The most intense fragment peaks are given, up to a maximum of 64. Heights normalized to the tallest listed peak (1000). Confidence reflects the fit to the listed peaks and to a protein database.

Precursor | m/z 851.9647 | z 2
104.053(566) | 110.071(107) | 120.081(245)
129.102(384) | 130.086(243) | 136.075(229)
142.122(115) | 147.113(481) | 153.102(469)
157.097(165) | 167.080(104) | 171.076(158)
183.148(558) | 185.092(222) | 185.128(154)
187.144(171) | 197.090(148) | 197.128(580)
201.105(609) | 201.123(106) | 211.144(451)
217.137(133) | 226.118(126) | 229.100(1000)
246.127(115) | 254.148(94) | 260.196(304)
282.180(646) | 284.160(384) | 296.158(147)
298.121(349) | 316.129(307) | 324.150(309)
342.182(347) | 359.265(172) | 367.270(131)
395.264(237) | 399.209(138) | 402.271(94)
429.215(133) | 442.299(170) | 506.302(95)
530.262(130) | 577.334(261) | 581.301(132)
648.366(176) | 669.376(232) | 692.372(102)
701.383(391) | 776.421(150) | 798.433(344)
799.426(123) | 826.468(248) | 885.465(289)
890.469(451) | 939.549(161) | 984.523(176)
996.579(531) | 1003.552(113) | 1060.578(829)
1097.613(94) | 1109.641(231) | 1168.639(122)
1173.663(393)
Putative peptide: ITSPMLGLNQAAM(+15.99)VLK
Match confidence: confident
Mods: oxidation on M13
Mass error: -0.5 ppm
Share of listed intensity explained: 47%
Cleavages seen: 12 of 15
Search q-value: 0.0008
Measured neutral mass: 1701.915 Da
Stretches of unproven order: I1-S3, P4-M5
Fragment ions: 147.113 (y1 +K), 260.196 (y2 +L), 359.265 (y3 +V), 506.302 (y4 +M(+15.99)), 577.334 (y5 +A), 648.366 (y6 +A), 776.421 (y7 +Q), 890.469 (y8 +N), 1003.552 (y9 +L), 1060.578 (y10 +G), 1173.663 (y11 +L), 701.383 (y13++ +PM), 530.262 (b5), 129.102 (y1-H2O), 130.086 (y1-NH3), 442.299 (y4-CH4SO), 996.579 (y10-CH4SO), 197.128 (b2-H2O), 284.160 (b3-H2O), 187.144 (a2), 298.121 (int SPM-H2O), 316.129 (int SPM), 342.182 (int PML), 429.215 (int SPML), 104.053 (Imm-M)

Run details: The digestion used trypsin. MS/MS on Q Exactive, fragmentation by HCD.